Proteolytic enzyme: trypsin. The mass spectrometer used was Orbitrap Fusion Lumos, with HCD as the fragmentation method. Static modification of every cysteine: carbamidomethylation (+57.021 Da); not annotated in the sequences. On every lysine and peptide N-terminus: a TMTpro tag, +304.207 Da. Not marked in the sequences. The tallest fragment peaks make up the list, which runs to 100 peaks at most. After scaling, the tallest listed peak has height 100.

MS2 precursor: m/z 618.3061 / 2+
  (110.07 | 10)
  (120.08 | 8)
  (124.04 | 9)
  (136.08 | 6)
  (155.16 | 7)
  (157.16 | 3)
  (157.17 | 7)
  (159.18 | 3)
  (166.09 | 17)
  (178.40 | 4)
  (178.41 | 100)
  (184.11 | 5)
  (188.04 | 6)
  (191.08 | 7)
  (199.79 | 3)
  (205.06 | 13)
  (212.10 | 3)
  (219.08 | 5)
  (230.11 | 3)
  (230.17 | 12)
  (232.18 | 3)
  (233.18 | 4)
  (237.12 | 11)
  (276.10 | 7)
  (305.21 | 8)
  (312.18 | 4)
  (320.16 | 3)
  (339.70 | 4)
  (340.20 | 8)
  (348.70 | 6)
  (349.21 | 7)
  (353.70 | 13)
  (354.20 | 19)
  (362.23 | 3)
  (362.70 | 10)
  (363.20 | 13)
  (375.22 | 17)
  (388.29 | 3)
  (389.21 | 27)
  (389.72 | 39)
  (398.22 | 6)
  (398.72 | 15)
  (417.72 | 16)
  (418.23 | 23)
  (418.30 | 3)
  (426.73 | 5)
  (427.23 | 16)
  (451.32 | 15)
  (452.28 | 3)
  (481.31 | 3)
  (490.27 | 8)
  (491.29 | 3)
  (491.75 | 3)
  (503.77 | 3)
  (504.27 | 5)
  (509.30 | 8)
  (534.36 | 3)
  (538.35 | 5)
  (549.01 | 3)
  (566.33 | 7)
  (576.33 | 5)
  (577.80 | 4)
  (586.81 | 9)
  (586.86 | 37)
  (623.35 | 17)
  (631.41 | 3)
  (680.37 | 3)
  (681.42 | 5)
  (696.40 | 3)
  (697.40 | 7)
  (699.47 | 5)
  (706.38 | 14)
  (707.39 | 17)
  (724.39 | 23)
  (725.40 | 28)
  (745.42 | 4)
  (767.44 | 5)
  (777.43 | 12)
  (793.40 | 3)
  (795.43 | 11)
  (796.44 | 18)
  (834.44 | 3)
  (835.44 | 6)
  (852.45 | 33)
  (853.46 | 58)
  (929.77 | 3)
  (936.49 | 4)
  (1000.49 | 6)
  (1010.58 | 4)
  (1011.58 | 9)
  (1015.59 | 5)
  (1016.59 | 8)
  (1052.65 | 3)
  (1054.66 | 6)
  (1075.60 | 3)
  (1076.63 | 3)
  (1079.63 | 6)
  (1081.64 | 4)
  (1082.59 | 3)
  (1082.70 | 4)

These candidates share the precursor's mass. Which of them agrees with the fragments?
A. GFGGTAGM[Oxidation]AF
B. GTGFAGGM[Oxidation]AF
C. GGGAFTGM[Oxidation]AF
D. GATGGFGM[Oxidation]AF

A. Per candidate, the matched b and y ions number 9 for A, 5 for B, 5 for C and 5 for D.

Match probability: 99%
Fragment matches:
y1	166.09
y2	237.12
b1	362.23
b2	509.30
b3	566.33
b4	623.35
b5	724.39
b6	795.43
b7	852.45
y3-CH4SO	320.16
b2-H2O	491.29
b5-H2O	706.38
b6-H2O	777.43
b7-H2O	834.44
a2	481.31
a5	696.40
a6	767.44
imm F	120.08
tag ion	305.21